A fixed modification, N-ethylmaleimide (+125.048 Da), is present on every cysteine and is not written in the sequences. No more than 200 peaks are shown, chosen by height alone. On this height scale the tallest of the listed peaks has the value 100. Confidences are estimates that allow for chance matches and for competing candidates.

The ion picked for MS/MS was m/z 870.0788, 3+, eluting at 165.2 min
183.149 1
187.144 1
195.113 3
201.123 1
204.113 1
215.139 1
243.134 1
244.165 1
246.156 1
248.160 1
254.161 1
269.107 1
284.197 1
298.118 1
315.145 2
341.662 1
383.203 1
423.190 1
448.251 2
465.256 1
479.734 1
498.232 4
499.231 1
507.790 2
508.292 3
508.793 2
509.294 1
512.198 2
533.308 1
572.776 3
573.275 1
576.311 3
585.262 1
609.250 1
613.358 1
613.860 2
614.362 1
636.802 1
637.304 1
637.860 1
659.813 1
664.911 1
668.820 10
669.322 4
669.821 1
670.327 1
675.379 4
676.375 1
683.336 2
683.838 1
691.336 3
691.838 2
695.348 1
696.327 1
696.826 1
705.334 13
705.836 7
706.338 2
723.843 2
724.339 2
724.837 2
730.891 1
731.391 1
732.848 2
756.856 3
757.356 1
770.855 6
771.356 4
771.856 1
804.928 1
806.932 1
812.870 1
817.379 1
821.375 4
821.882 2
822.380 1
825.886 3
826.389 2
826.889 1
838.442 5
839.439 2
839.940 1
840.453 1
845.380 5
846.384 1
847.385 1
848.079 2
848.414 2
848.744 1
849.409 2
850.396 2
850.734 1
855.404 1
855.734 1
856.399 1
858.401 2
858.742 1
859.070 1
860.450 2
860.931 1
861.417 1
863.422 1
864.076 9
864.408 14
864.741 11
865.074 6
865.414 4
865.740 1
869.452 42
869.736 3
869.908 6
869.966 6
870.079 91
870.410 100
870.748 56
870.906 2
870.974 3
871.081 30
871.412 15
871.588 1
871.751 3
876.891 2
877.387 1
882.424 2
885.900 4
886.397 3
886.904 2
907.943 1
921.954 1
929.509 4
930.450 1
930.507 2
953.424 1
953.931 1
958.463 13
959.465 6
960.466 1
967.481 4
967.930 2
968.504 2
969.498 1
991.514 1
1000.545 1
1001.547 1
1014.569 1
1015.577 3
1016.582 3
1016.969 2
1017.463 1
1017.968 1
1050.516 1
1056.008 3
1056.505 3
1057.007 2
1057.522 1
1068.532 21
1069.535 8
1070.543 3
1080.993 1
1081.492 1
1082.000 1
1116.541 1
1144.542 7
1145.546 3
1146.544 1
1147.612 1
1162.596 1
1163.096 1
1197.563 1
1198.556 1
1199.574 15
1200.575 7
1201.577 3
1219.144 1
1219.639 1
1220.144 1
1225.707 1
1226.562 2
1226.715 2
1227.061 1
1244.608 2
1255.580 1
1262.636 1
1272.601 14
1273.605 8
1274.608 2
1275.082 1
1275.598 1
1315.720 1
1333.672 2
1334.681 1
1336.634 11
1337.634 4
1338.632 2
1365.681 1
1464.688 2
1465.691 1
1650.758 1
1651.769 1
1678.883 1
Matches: {"RPEDSPYLWQHMTEYVQTTAR": "99%"}
Molecular formula: C115H170N32O36S | Calculated monoisotopic mass: 2607.2176 Da | Precursor error: -1.2 ppm | Share of listed intensity explained: 75% | Cleavages seen: 18 of 20 | Measured neutral mass: 2607.215 Da
Fragment annotation:
246.156: y(2)
254.161: b(2)
269.107: int(HM)
315.145: int(WQ)
341.662: b(6)++
383.203: b(3)
423.190: b(7)++
448.251: y(4)
479.734: b(8)++
498.232: b(4)
499.231: b(4) iso1
572.776: b(9)++
573.275: b(9)++ iso1
576.311: y(5)
585.262: b(5)
636.802: b(10)++
637.304: b(10)++ iso1
659.813: y(11)-H2O++
668.820: y(11)++
669.322: y(11)++ iso1
669.821: y(11)++ iso2
670.327: y(11)++ iso3
675.379: y(6)
696.327: b(11)-H2O++
696.826: b(11)-H2O++ iso1
705.334: b(11)++
705.836: b(11)++ iso1
706.338: b(11)++ iso2
723.843: y(12)-H2O++
724.339: y(12)-NH3++
724.837: y(12)-NH3++ iso1
732.848: y(12)++
770.855: b(12)++
771.356: b(12)++ iso1
771.856: b(12)++ iso2
812.870: b(13)-NH3++
817.379: y(13)-NH3++
821.375: b(13)++
821.882: b(13)++ iso1
822.380: b(13)++ iso2
825.886: y(13)++
826.389: y(13)++ iso1
826.889: y(13)++ iso2
838.442: y(7)
839.439: y(7) iso1
845.380: b(7)
846.384: b(7) iso1
847.385: b(7) iso2
864.076: precursor-H2O+++
864.408: precursor-H2O+++ iso1
864.741: precursor-H2O+++ iso2
865.074: precursor-H2O+++ iso3
870.079: precursor+++
870.410: precursor+++ iso1
870.748: precursor+++ iso2
871.081: precursor+++ iso3
876.891: b(14)-H2O++
877.387: b(14)-H2O++ iso1
882.424: y(14)++
885.900: b(14)++
886.397: b(14)++ iso1
886.904: b(14)++ iso2
958.463: b(8)
959.465: b(8) iso1
960.466: b(8) iso2
967.481: y(8)
1016.969: b(16)++
1017.463: b(16)++ iso1
1017.968: b(16)++ iso2
1050.516: y(9)-H2O
1056.008: y(17)++
1056.505: y(17)++ iso1
1057.007: y(17)++ iso2
1068.532: y(9)
1069.535: y(9) iso1
1070.543: y(9) iso2
1080.993: b(17)++
1081.492: b(17)++ iso1
1082.000: b(17)++ iso2
1116.541: a(9)
1144.542: b(9)
1145.546: b(9) iso1
1146.544: b(9) iso2
1199.574: y(10)
1200.575: y(10) iso1
1201.577: y(10) iso2
1226.562: y(20)++
1227.061: y(20)++ iso1
1244.608: a(10)
1255.580: b(10)-NH3
1272.601: b(10)
1273.605: b(10) iso1
1274.608: b(10) iso2
1336.634: y(11)
1337.634: y(11) iso1
1338.632: y(11) iso2
1464.688: y(12)
1465.691: y(12) iso1
1650.758: y(13)
1651.769: y(13) iso1

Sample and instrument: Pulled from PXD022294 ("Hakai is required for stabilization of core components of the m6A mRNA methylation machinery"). Source organism: Drosophila melanogaster. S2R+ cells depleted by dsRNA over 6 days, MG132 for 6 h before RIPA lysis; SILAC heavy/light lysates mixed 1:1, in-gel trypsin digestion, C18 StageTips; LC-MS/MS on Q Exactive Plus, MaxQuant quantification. Recorded for this sample: strain: S2R+; material: cells; genotype: control knockdown (lacZ dsRNA). Digestion enzyme: trypsin. How were the spectra acquired? On Q Exactive Plus, using HCD.